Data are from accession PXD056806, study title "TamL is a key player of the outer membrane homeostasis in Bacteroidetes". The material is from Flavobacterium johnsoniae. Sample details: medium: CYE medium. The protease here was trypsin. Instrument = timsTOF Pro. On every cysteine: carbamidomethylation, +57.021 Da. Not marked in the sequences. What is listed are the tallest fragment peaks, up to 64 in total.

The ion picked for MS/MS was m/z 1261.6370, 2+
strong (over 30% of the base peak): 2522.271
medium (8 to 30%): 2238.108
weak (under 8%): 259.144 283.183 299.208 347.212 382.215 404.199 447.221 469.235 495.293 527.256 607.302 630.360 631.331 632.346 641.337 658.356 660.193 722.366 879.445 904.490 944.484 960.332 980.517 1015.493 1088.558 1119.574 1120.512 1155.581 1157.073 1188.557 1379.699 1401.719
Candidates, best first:
* NVAPLYPFGYGLSYTTFALDNAK | probable
Mods: none; Chemical formula: C120H172N26O34; Calculated mass: 2521.2529 Da; Cleavages seen: 9 of 22; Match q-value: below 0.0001; Residues the ladder does not order: N1-A3, P7-S13, T16-F17, A18-L19, D20-K23
Fragment ions: b4 at 382.215 | y4 at 447.221 | b5 at 495.293 | y11-NH3^2 at 607.302 | a6 at 630.360 | y6 at 631.331 | b6-NH3 at 641.337 | b6 at 658.356 | y8 at 879.445 | y9 at 980.517 | y20^2 at 1119.574 | b13 at 1379.699 | y20 at 2238.108 | precursor at 2522.271